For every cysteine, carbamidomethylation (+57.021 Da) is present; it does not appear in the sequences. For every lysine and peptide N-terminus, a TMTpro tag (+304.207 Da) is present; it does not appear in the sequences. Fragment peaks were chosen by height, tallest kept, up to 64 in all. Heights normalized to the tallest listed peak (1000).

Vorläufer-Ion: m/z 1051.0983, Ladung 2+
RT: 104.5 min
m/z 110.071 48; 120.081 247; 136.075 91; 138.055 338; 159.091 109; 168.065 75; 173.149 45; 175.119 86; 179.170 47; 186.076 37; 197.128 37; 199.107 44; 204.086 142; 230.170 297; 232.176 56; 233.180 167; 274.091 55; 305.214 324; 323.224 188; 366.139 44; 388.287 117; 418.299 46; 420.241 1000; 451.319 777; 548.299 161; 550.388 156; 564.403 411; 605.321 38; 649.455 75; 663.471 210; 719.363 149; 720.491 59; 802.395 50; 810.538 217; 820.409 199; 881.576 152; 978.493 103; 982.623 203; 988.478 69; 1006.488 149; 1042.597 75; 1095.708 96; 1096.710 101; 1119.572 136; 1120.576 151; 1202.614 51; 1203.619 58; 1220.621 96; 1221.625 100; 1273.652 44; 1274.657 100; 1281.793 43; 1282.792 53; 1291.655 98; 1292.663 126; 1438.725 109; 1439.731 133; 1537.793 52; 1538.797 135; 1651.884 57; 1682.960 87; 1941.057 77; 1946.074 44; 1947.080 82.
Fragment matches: [(451.319, "y1"), (564.403, "y2"), (663.471, "y3"), (810.538, "y4"), (881.576, "y5"), (982.623, "y6"), (1095.708, "y7"), (1281.793, "y8"), (420.241, "b1"), (548.299, "b2"), (605.321, "b3"), (719.363, "b4"), (820.409, "b5"), (1006.488, "b6"), (1119.572, "b7"), (1220.621, "b8"), (1291.655, "b9"), (1438.725, "b10"), (1537.793, "b11"), (802.395, "b5-H2O"), (988.478, "b6-H2O"), (1202.614, "b8-H2O"), (1273.652, "b9-H2O"), (978.493, "a6"), (120.081, "immonium F"), (159.091, "immonium W"), (305.214, "cleaved tag"), (1096.710, "y7 13C"), (1120.576, "b7 13C"), (1203.619, "b8-H2O 13C"), (1221.625, "b8 13C"), (1282.792, "y8 13C"), (1292.663, "b9 13C"), (1439.731, "b10 13C")]
Suggested sequence: N(+0.98)QGNTWLTAFVLK
How sure: 0.99
Modifications: deamidation on N1
Monoisotopic mass: 2100.1865 Da
Mass error: -2.1 ppm
Matched intensity: 67%
Cleavages seen: 12 of 12

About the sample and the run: The sample originates from Homo sapiens. enzyme=trypsin. Fragmentation was carried out by HCD, with Orbitrap Exploris 480 as the instrument.